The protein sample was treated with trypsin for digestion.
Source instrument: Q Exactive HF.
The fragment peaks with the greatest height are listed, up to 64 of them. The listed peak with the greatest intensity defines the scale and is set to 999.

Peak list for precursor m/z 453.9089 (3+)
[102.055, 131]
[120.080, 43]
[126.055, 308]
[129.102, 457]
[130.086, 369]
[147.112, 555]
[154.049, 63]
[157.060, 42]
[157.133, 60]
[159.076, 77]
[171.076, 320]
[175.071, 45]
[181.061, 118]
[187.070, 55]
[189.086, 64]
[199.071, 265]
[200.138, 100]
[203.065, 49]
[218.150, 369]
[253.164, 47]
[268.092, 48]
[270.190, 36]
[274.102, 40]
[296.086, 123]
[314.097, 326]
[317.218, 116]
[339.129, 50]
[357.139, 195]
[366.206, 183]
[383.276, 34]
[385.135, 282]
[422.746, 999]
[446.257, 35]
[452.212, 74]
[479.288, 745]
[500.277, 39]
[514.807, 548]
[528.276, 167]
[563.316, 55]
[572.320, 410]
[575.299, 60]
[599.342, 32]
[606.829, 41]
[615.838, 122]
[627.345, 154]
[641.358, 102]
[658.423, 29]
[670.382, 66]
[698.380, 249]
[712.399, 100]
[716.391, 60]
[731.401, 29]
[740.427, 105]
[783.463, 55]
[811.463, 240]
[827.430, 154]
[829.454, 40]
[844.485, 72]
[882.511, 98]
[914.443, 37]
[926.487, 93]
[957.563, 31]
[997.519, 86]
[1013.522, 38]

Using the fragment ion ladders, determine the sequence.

Neutral precursor mass: 1358.705 Da, from m/z 453.9089 at charge 3+.

The y ladder begins at 19.018 (water plus a proton) and is read from the C-terminus:
y1 147.112: +128.094 = K
y2 218.150: +71.038 = A
y3 317.218: +99.068 = V
y4 446.257: +129.039 = E
y5 575.299: +129.042 = E
y6 731.401: +156.102 = R
y7 844.485: +113.084 = L/I
y8 957.563: +113.078 = L/I
Gap from the last y ion to MH+: 402.15 = an open gap

What the steps support is [402.15]LLREEVAK; they leave the rest open. I and L are not distinguished.

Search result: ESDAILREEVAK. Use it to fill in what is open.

402.15 = ESDA (calculated 402.139)
Calculated mass 1358.704 Da; observed 1358.705 Da.

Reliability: secure
Identified fragments: 102.055 is a1, 129.102 is y1-H2O, 130.086 is y1-NH3, 147.112 is y1, 159.076 is int(DA-CO), 175.071 is int(SD-CO), 187.070 is int(DA), 189.086 is a2, 199.071 is b2-H2O, 200.138 is y2-H2O, 203.065 is int(SD), 218.150 is y2, 270.190 is int(LR), 274.102 is int(SDA), 314.097 is b3-H2O, 317.218 is y3, 366.206 is y6++, 383.276 is int(ILR), 385.135 is b4-H2O, 422.746 is y7++, 446.257 is y4, 479.288 is y8++, 514.807 is y9++, 528.276 is int(LREE), 563.316 is y10-H2O++, 572.320 is y10++, 575.299 is y5, 606.829 is y11-H2O++, 615.838 is y11++, 731.401 is y6, 844.485 is y7, 914.443 is b8, 957.563 is y8